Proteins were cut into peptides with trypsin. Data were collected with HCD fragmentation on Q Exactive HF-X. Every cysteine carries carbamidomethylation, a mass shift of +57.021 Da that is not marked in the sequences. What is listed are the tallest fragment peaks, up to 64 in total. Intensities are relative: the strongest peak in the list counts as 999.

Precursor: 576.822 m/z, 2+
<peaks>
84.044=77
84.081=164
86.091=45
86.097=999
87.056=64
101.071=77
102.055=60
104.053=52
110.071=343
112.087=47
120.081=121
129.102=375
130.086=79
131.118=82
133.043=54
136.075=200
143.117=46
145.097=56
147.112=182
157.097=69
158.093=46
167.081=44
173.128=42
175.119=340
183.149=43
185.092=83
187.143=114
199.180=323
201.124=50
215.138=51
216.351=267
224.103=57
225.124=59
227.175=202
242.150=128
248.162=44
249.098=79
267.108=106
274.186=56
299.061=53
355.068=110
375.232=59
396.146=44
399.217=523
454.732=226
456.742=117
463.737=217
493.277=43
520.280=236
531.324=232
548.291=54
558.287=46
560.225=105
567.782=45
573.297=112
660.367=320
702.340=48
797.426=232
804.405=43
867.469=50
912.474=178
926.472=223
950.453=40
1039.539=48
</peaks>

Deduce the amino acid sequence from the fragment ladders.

A neutral mass of 1151.629 Da follows from the precursor at m/z 576.822 with charge 2+.

Starting from water plus a proton (19.018), the y series reads from the C-terminus:
y1 175.119: +156.101 = R
y2 274.186: +99.067 = V
y3 375.232: +101.046 = T
y? 531.324: +156.092 = a gap that fits R, or G + V (order open)
y? 660.367: +129.043 = E
y? 797.426: +137.059 = H
y? 926.472: +129.046 = E
MH+ - last y ion: 226.16 = a gap consistent with L/I + L/I

b series (read from the N-terminus; start 1.007, a proton):
b2 227.175: +226.168 = a gap consistent with L/I + L/I
b4 493.277: +266.102 = a gap that fits E + H (order open)

What the steps support is <226.168>EHE<156.092>TVR; they leave the rest open.

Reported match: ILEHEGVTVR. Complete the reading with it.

226.168 Da is IL, whose residues add up to 226.168.
156.092 Da is GV, whose residues add up to 156.090.
Total: 1151.630 Da calculated, 1151.629 Da from the precursor.

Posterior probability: 99%
Fragment annotation: {"imm E-H2O": 84.044, "imm L/I": 86.097, "imm E": 102.055, "imm H": 110.071, "imm R-NH3": 112.087, "internal-GV-CO": 129.102, "internal-GV": 157.097, "y1-NH3": 158.093, "internal-VT-CO": 173.128, "y1": 175.119, "a2": 199.180, "internal-VT": 201.124, "b2": 227.175, "internal-EH-H2O": 249.098, "internal-EH": 267.108, "y2": 274.186, "y3": 375.232, "y7(2+)": 399.217, "y8-H2O(2+)": 454.732, "y8(2+)": 463.737, "b4": 493.277, "y9(2+)": 520.280, "y5": 531.324, "y6": 660.367, "y7": 797.426, "y8": 926.472}